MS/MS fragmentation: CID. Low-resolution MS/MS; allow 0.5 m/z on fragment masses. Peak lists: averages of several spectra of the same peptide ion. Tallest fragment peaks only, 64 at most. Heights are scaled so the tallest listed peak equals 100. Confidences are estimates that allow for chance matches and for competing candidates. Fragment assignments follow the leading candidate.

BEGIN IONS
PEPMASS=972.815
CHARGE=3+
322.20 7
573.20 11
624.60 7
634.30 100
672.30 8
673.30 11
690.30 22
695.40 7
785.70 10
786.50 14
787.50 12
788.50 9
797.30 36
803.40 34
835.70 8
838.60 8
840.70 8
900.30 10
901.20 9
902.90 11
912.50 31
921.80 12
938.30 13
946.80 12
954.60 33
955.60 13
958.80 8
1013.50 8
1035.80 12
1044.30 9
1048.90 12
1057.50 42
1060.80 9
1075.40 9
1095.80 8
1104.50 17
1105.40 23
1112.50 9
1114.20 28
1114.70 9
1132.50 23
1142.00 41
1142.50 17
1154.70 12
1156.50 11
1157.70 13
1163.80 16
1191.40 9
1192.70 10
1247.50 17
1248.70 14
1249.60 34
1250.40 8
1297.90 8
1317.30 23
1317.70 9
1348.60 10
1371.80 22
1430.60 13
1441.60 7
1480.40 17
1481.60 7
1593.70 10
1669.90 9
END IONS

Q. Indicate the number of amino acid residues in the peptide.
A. The peptide has 25 residues.

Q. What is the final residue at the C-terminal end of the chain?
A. The residue is arginine (R).

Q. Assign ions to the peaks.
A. y2 +FR = 322.20; y5 +PTN = 634.30; y6 +Y = 797.30; y8 +YD = 1075.40; y9 +G = 1132.50; y10 +D = 1247.50; y10(2+) = 624.60; y14(2+) = 838.60; y15(2+) +E = 902.90; y18(2+) +PIV = 1057.50; y19(2+) +L = 1114.20; y20(2+) +V = 1163.80; b6 = 690.30; b7 +L = 803.40; b9 +PI = 1013.50; b10 +V = 1112.50; b13 +ETV = 1441.60; b15 +EV = 1669.90; b15(2+) = 835.70; b17(2+) +DG = 921.80; b19(2+) +YD = 1060.80; b20(2+) +Y = 1142.00; b24(2+) = 1371.80; y20-H2O(2+) = 1154.70; b5-H2O = 573.20; b6-NH3 = 673.30; b6-H2O or b12(2+) = 672.30; y7 or b17-H2O(2+) = 912.50; y10+i = 1248.70

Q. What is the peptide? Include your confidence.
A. EAYNLVLPIVETVEVDGYDYPTNFR
Match probability: 99%

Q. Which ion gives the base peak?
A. m/z 634.30 is identified as y5, representing the last 5 residues (PTNFR), charge 1+.

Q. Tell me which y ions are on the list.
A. y2, y5, y6, y8, y9, y10, y14, y15, y18, y19 and y20.

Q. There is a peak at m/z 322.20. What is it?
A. Ion: y2. m/z: 322.20. Corresponds to the last 2 residues (FR), charge 1+.